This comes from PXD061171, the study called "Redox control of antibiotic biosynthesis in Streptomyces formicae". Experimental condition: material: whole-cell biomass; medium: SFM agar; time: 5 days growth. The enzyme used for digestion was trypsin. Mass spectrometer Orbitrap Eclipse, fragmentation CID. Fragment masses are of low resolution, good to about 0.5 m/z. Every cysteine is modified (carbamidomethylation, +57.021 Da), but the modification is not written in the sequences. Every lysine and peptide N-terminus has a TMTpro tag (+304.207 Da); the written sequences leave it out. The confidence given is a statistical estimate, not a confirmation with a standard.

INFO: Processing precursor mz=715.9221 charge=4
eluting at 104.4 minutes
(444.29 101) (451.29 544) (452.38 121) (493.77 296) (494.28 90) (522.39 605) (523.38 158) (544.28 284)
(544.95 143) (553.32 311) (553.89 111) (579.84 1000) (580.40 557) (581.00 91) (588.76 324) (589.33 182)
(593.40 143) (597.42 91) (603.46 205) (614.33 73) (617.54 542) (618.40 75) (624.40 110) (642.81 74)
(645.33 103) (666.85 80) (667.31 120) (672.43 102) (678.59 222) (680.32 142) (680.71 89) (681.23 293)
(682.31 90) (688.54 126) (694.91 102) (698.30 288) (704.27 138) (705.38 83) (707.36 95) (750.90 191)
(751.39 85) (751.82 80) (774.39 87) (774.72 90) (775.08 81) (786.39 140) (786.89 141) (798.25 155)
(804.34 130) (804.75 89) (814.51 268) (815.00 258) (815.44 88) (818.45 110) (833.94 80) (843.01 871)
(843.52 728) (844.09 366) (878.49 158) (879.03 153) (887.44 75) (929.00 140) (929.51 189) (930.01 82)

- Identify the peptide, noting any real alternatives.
  DLDGISVTAGPGLAGALLVGVSAAK
Est. probability: 99%
Also possible: none

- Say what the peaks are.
  843.01 is y16(2+); 522.39 is y2; 451.29 is y1; 681.23 is y12(2+); 814.51 is y15(2+); 750.90 is b13(2+); 523.38 is y2+i; 878.49 is y17(2+); 593.40 is y3; 680.32 is y4; 786.39 is b14(2+); 929.00 is y18(2+); 452.38 is y1+i; 818.45 is b5; 833.94 is y16-18(2+); 887.44 is b6-18

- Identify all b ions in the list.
  b5, b13 and b14.

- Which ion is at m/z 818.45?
  m/z 818.45 represents b5, namely the first 5 residues (DLDGI), charge 1+.

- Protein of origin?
  tRNA N6-adenosine threonylcarbamoyltransferase (tsaD, A0A291QDS9), residues 78 to 102.

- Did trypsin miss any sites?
  It has none.